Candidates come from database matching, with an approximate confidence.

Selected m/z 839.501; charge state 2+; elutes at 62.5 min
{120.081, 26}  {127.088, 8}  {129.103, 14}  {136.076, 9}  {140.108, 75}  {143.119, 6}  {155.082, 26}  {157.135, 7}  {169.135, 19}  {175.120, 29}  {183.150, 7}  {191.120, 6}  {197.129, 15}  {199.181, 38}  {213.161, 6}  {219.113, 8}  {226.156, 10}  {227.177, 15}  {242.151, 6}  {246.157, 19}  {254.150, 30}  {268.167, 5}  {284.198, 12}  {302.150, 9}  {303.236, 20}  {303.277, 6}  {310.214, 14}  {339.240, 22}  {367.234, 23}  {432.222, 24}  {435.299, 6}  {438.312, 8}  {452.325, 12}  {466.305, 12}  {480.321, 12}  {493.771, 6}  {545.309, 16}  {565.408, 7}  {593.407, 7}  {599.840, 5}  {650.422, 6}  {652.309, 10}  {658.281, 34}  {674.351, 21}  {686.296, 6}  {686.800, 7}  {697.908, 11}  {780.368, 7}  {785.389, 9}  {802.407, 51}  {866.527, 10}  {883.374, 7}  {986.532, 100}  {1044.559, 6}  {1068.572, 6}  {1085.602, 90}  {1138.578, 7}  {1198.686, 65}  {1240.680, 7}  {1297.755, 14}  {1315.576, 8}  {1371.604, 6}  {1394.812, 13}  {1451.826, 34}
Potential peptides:
1. LLGPVLVK(prop)QELGEAR (90%)
Modified residues: propionylation on K8; Monoisotopic mass: 1676.9825 Da; Bonds covered: 12 of 14; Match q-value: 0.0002; Protein match: Prefoldin subunit 6 (PFDN6, O15212); Location: 59-73
Interpreted peaks: 986.532 = y8 | 1085.602 = y9 | 1198.686 = y10 | 802.407 = y7 | 199.181 = a2 | 1451.826 = y13 | 254.150 = internal-GPV | 175.120 = y1 | 155.082 = internal-GP | 432.222 = y4 | 367.234 = internal-LGPV | 674.351 = y6 | 246.157 = y2 | 169.135 = internal-PV-CO | 545.309 = y5 | 227.177 = b2 | 197.129 = internal-PV | 1297.755 = y11 | 310.214 = internal-PVL | 1394.812 = y12 | 284.198 = b3 | 452.325 = a5 | 480.321 = b5 | 697.908 = y12²⁺ | 785.389 = y7-NH3 | 127.088 = internal-GP-CO | 565.408 = a6 | 593.407 = b6 | 1068.572 = y9-NH3 | 493.771 = y8²⁺ | 213.161 = internal-VL | 268.167 = internal-LGP

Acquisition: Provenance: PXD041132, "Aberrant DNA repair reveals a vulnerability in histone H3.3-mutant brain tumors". The sample derives from Homo sapiens. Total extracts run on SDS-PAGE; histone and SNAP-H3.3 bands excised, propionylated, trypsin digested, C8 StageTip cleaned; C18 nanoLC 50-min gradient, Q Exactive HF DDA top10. The sample: strain: U2OS; material: cells (histone gel bands from total extract). The peptides result from digestion with trypsin. Acquisition details: instrument Q Exactive HF, fragmentation HCD.